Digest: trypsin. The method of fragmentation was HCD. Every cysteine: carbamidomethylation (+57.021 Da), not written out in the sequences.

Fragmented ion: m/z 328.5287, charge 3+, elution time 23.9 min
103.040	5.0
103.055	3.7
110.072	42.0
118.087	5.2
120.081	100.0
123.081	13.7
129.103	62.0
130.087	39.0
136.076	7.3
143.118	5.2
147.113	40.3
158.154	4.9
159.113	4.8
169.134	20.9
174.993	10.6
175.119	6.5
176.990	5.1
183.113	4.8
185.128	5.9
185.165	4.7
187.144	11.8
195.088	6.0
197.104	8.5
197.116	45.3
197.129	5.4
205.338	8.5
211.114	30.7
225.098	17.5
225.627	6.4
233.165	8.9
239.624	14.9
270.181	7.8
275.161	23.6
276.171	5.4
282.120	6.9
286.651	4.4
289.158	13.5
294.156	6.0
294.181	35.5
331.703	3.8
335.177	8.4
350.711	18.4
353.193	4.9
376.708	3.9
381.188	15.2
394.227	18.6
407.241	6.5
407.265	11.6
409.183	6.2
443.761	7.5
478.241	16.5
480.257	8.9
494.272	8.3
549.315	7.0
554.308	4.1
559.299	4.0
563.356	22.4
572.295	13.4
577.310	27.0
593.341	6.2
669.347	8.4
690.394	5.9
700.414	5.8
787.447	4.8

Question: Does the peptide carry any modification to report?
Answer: Nope.

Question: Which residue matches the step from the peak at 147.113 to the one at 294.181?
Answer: The gap is 147.068, which matches phenylalanine (F), residue mass 147.068.

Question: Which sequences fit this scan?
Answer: PVSHGVIFK (99%)

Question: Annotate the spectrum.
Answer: imm(H) at 110.072; imm(F) at 120.081; y1-H2O at 129.103; y1-NH3 at 130.087; y1 at 147.113; a2 at 169.134; internal HG at 195.088; internal SH-CO at 197.104; b2 at 197.129; b4(2+) at 211.114; internal SH at 225.098; b5(2+) at 239.624; internal GVI at 270.181; y2-H2O at 276.171; internal SHG at 282.120; b6(2+) at 289.158; internal HGV at 294.156; y2 at 294.181; y6(2+) at 350.711; internal VSHG at 381.188; y7(2+) at 394.227; internal HGVI at 407.241; y3 at 407.265; y8(2+) at 443.761; b5 at 478.241; a6 at 549.315; b6-H2O at 559.299; y5 at 563.356; b6 at 577.310; b7 at 690.394; y6 at 700.414; y7 at 787.447

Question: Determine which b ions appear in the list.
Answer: b2, b4, b5, b6 and b7.

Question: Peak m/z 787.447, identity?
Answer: Identity of m/z 787.447: y7 - the last 7 residues (SHGVIFK), charge 1+.

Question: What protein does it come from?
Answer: SWI/SNF-related matrix-associated actin-dependent regulator of chromatin subfamily A-like protein 1 (SMARCAL1, Q9NZC9), residues 64 to 72.

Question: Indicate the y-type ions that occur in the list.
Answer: y1, y2, y3, y5, y6, y7 and y8.